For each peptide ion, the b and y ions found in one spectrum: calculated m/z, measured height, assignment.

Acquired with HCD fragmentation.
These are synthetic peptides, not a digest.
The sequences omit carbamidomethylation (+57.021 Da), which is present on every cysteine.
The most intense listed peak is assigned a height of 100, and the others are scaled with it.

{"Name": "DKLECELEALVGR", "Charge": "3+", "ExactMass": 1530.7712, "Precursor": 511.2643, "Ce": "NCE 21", "peak_list": [[166.108, 2, "y3^2"], [175.119, 2, "y1"], [222.650, 11, "y4^2"], [232.140, 42, "y2"], [244.129, 7, "b2"], [258.169, 15, "y5^2"], [322.690, 6, "y6^2"], [323.647, 2, "b5^2"], [331.209, 86, "y3"], [357.213, 3, "b3"], [379.232, 8, "y7^2"], [388.168, 19, "b6^2"], [444.293, 63, "y4"], [444.710, 17, "b7^2"], [486.256, 14, "b4"], [509.232, 41, "b8^2"], [515.330, 100, "y5"], [523.769, 8, "y9^2"], [544.750, 32, "b9^2"], [588.290, 1, "y10^2"], [601.292, 10, "b10^2"], [644.373, 68, "y6"], [644.832, 2, "y11^2"], [646.286, 7, "b5"], [650.826, 3, "b11^2"], [757.457, 6, "y7"], [775.329, 56, "b6"], [888.413, 23, "b7"], [1017.456, 18, "b8"], [1088.493, 21, "b9"], [1201.577, 3, "b10"]]}

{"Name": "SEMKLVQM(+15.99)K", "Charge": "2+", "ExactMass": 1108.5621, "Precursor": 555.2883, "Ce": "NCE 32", "peak_list": [[147.113, 15, "y1"], [217.082, 100, "b2"], [294.148, 36, "y2"], [348.122, 15, "b3"], [381.731, 18, "y6^2"], [422.207, 21, "y3"], [447.251, 62, "y7^2"], [521.275, 36, "y4"], [589.301, 33, "b5"], [634.359, 62, "y5"], [688.370, 23, "b6"], [762.454, 41, "y6"], [816.428, 18, "b7"], [893.495, 36, "y7"]]}

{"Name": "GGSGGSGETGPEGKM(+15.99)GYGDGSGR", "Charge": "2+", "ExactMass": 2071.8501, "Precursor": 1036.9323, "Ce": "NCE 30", "peak_list": [[175.119, 5, "y1"], [232.140, 9, "y2"], [376.194, 100, "y4"], [491.221, 12, "y5"], [548.242, 28, "y6"], [589.221, 9, "b8"], [690.269, 9, "b9"], [692.302, 5, "y14^2"], [711.306, 12, "y7"], [742.825, 15, "y15^2"], [747.290, 5, "b10"], [768.327, 32, "y8"], [835.857, 11, "y17^2"], [879.373, 9, "y18^2"], [907.884, 8, "y19^2"], [915.362, 24, "y9"], [936.395, 13, "y20^2"], [973.386, 18, "b12"], [979.911, 8, "y21^2"], [1030.407, 7, "b13"], [1100.479, 29, "y11"], [1158.502, 11, "b14"], [1326.574, 21, "y13"], [1383.596, 23, "y14"], [1484.643, 19, "y15"], [1697.671, 15, "b19"]]}

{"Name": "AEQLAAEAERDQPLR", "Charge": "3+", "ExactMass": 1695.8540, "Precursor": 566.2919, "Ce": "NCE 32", "peak_list": [[175.119, 8, "y1"], [201.087, 21, "b2"], [329.146, 17, "b3"], [385.256, 5, "y3"], [392.725, 5, "y6^2"], [442.230, 3, "b4"], [457.246, 2, "y7^2"], [492.765, 18, "y8^2"], [513.314, 19, "y4"], [557.286, 19, "y9^2"], [592.805, 45, "y10^2"], [628.323, 100, "y11^2"], [684.865, 73, "y12^2"], [748.894, 62, "y13^2"], [813.416, 2, "y14^2"]]}

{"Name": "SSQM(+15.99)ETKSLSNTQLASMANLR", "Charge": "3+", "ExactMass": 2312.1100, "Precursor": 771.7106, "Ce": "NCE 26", "peak_list": [[175.119, 4, "y1"], [473.283, 16, "y4"], [604.324, 20, "y5"], [655.798, 24, "b12^2"], [691.356, 56, "y6"], [719.828, 16, "b13^2"], [762.393, 100, "y7"], [776.370, 16, "b14^2"], [811.888, 4, "b15^2"], [875.477, 52, "y8"], [1003.535, 16, "y9"], [1008.467, 12, "b9"], [1209.542, 8, "b11"]]}

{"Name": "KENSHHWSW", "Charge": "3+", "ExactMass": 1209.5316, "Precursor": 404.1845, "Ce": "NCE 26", "peak_list": [[205.097, 72, "y1"], [292.129, 29, "y2"], [367.172, 25, "b6^2"], [460.212, 27, "b7^2"], [477.204, 4, "y7^2"], [503.728, 100, "b8^2"], [596.279, 20, "b5"], [733.338, 21, "b6"]]}

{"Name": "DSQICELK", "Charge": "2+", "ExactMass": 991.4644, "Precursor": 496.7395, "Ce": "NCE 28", "peak_list": [[147.113, 19, "y1"], [203.066, 24, "b2"], [260.197, 23, "y2"], [275.139, 2, "y4^2"], [331.125, 23, "b3"], [389.239, 13, "y3"], [395.710, 11, "y6^2"], [439.226, 6, "y7^2"], [444.209, 9, "b4"], [549.270, 90, "y4"], [604.240, 1, "b5"], [662.354, 100, "y5"], [733.282, 2, "b6"], [790.413, 36, "y6"], [846.366, 1, "b7"], [877.445, 2, "y7"]]}

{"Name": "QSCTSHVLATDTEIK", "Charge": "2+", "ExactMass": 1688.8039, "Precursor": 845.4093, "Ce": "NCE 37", "peak_list": [[147.113, 100, "y1"], [216.098, 10, "b2"], [260.197, 88, "y2"], [490.287, 55, "y4"], [605.314, 15, "y5"], [701.267, 26, "b6"], [706.362, 32, "y6"], [772.357, 27, "b14^2"], [777.399, 44, "y7"], [800.336, 39, "b7"], [890.483, 73, "y8"], [913.420, 11, "b8"], [984.457, 16, "b9"], [989.551, 34, "y9"], [1126.610, 11, "y10"], [1200.531, 10, "b11"]]}

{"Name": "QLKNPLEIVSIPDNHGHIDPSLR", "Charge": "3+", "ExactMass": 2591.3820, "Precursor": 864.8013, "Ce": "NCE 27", "peak_list": [[175.119, 6, "y1"], [242.150, 8, "b2"], [370.245, 6, "b3"], [472.288, 100, "y4"], [484.288, 14, "b4"], [516.273, 6, "y9^2"], [573.294, 11, "y10^2"], [587.315, 6, "y5"], [679.334, 44, "y12^2"], [700.399, 3, "y6"], [735.876, 6, "y13^2"], [779.392, 14, "y14^2"], [828.926, 17, "y15^2"], [837.458, 11, "y7"], [885.468, 14, "y16^2"], [894.479, 11, "y8"], [947.003, 3, "b17^2"], [949.990, 8, "y17^2"], [1006.532, 3, "y18^2"], [1031.538, 3, "y9"], [1055.058, 44, "y19^2"], [1061.058, 14, "b19^2"], [1112.079, 19, "y20^2"], [1176.127, 8, "y21^2"], [1235.736, 6, "b11"], [1260.608, 3, "y11"], [1357.661, 28, "y12"], [1557.777, 6, "y14"]]}

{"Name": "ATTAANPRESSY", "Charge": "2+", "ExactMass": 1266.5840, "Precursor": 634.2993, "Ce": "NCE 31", "peak_list": [[173.092, 49, "b2"], [182.081, 23, "y1"], [269.113, 22, "y2"], [274.140, 10, "b3"], [345.177, 16, "b4"], [356.145, 1, "y3"], [369.674, 2, "y6^2"], [416.214, 8, "b5"], [426.696, 3, "y7^2"], [462.215, 2, "y8^2"], [497.733, 3, "y9^2"], [530.257, 9, "b6"], [548.257, 6, "y10^2"], [598.781, 2, "y11^2"], [641.289, 5, "y5"], [738.342, 100, "y6"], [783.411, 2, "b8"], [852.385, 68, "y7"], [912.453, 2, "b9"], [923.422, 78, "y8"], [994.459, 41, "y9"], [999.485, 4, "b10"], [1086.517, 3, "b11"], [1095.506, 33, "y10"]]}

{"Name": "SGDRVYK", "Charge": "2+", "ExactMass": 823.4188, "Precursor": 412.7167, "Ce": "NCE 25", "peak_list": [[145.061, 6, "b2"], [147.113, 43, "y1"], [260.088, 6, "b3"], [283.176, 11, "y4^2"], [310.176, 17, "y2"], [340.690, 3, "y5^2"], [369.201, 11, "y6^2"], [416.189, 14, "b4"], [515.257, 34, "b5"], [565.346, 9, "y4"], [678.321, 100, "b6"], [680.373, 9, "y5"], [737.394, 11, "y6"]]}

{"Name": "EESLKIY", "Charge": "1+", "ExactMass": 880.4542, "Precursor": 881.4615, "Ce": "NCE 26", "peak_list": [[259.092, 6, "b2"], [346.124, 14, "b3"], [423.260, 25, "y3"], [459.209, 29, "b4"], [587.304, 26, "b5"], [623.376, 12, "y5"], [700.388, 100, "b6"]]}

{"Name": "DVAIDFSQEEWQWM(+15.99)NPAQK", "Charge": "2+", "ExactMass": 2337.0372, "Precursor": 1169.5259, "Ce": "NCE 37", "peak_list": [[147.113, 5, "y1"], [215.103, 100, "b2"], [275.171, 13, "y2"], [286.140, 88, "b3"], [346.208, 11, "y3"], [399.224, 11, "b4"], [443.261, 82, "y4"], [514.251, 7, "b5"], [557.304, 27, "y5"], [661.319, 3, "b6"], [704.340, 18, "y6"], [890.419, 21, "y7"], [1005.452, 2, "b9"], [1018.477, 6, "y8"], [1204.557, 7, "y9"], [1462.642, 2, "y11"]]}